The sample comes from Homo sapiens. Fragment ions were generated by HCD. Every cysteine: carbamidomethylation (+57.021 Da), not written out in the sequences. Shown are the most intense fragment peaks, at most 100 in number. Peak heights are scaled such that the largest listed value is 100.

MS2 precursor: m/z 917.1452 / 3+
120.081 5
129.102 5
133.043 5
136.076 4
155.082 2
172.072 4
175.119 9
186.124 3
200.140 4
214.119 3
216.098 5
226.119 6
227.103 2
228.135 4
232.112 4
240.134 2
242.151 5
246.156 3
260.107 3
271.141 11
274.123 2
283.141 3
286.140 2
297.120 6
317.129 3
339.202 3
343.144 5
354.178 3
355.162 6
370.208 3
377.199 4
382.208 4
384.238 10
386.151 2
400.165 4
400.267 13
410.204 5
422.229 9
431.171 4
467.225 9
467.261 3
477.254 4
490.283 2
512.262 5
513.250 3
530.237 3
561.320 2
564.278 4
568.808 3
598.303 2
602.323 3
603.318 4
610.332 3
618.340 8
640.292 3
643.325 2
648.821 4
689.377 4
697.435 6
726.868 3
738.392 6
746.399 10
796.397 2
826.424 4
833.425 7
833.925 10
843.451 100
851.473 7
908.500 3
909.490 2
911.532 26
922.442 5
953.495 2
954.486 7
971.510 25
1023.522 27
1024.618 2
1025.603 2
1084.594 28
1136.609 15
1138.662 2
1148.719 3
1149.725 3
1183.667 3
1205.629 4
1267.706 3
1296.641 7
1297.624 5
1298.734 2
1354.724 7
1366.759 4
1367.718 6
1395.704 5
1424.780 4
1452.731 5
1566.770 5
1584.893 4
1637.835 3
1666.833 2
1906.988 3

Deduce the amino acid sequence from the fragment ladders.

The precursor sits at m/z 917.1452 with charge 3+, so the neutral mass is 2748.414 Da.

Stepping through the y ions from the C-terminus, beginning from water plus a proton (19.018):
y1 175.119: +156.101 = R
y2 246.156: +71.037 = A
y3 377.199: +131.043 = M
y4 490.283: +113.084 = L/I
y5 561.320: +71.037 = A
y6 618.340: +57.020 = G
y7 689.377: +71.037 = A
y8 746.399: +57.022 = G
y9 843.451: +97.052 = P
y10 971.510: +128.059 = Q
y11 1084.594: +113.084 = L/I
y12 1183.667: +99.073 = V
y14 1354.724: +171.057 = a gap consistent with G + N
Taking the last y ion from MH+ leaves 1394.70 = a stretch that the mass alone does not identify

b ladder from the N-terminus, baseline proton = 1.007:
b2 228.135: +227.128 = a gap consistent with A + R, or L/I + N, or Q + V
b3 384.238: +156.103 = R
b5 610.332: +226.094 = a gap consistent with E + P
b6 738.392: +128.060 = Q
b7 851.473: +113.081 = L/I
b8 908.500: +57.027 = G
b9 1023.522: +115.022 = D
b10 1136.609: +113.087 = L/I
b11 1296.641: +160.032 = C(+57.02)
b12 1395.704: +99.063 = V
b13 1452.731: +57.027 = G
b14 1566.770: +114.039 = N
b ion 1906.988: +340.218 = a stretch that the mass alone does not identify

From these steps alone: {227.128}R{226.094}QLGDLCVGNVLQPGAGALMAR. Read L as L or I.

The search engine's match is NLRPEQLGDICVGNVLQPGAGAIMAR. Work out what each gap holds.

NL weighs 227.127, for the gap of 227.128.
PE weighs 226.095, for the gap of 226.094.
Total: 2748.416 Da calculated, 2748.414 Da from the precursor.

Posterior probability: 0.99
Peak identities: 843.45 y9, 1084.59 y11, 1023.52 b9, 971.51 y10, 1136.61 b10, 271.14 VGN internal, 384.24 b3, 746.40 y8, 833.93 b15^2+ 13C, 175.12 y1, 422.23 y9^2+, 618.34 y6, 1296.64 b11, 954.49 y10-NH3, 833.43 b15^2+, 851.47 b7, 1354.72 y14, 355.16 PEQ internal, 226.12 QP internal, 1367.72 a12, 738.39 b6, 133.04 immonium C(cam), 1395.70 b12, 1452.73 b13, 1566.77 b14, 512.26 b9^2+, 242.15 QL internal, 200.14 a2, 431.17 CVGN internal, 826.42 y9-NH3, 689.38 y7, 232.11 CV-CO internal, 377.20 y3, 172.07 GN internal, 648.82 b11^2+, 228.14 b2, 467.26 PGAGAI internal, 640.29 PEQLGD internal, 568.81 b10^2+, 354.18 QPGA internal, 610.33 b5, 1183.67 y12, 260.11 CV internal, 908.50 b8, 283.14 QPG internal, 1906.99 b17, 214.12 NV internal, 726.87 b13^2+, 186.12 NV-CO internal, 339.20 LQP internal, 317.13 CVG internal, 246.16 y2, 370.21 VGNV internal, 274.12 IC internal, 490.28 y4, 155.08 PG internal, 286.14 LGD internal, 227.10 PE internal, 561.32 y5